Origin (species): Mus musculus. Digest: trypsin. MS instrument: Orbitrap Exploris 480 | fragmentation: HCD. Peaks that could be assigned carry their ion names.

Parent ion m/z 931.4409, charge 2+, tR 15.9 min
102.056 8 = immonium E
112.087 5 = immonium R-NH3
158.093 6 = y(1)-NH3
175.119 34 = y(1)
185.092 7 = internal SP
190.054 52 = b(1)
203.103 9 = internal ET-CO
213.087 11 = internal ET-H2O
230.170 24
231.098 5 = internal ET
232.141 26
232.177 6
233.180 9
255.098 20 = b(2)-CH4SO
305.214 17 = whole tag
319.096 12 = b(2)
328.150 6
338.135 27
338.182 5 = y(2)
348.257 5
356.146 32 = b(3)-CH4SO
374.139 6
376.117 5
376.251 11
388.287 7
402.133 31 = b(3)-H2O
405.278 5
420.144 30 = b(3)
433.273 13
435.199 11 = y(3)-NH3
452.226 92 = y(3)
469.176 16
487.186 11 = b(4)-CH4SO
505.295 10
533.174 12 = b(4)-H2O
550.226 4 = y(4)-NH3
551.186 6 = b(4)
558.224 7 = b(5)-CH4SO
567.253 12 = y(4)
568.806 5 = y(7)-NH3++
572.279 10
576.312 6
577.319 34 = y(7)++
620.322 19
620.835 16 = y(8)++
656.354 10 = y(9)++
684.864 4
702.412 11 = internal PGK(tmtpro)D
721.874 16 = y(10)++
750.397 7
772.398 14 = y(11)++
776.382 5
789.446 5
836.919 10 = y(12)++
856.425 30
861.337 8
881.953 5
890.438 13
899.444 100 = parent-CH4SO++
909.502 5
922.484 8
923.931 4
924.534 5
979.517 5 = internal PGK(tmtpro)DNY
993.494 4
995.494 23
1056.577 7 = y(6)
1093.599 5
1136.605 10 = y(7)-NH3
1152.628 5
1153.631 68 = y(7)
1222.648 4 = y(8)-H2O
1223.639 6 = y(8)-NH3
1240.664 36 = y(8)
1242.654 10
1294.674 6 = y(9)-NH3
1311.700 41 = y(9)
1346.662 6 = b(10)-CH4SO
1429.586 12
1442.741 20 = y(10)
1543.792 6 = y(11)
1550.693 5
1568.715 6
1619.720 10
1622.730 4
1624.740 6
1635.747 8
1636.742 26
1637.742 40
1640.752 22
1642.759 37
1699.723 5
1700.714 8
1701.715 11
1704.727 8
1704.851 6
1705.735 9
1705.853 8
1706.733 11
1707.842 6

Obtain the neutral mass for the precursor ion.
The m/z less the proton mass (1.00728), all multiplied by 2, is 1860.867 Da.

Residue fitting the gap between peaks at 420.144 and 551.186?
Delta = 131.042; match: methionine (M) (residue mass 131.040).

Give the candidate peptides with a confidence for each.
(ac)-M(ox)ETMASPGK(tmtpro)DNYR
Confidence: very high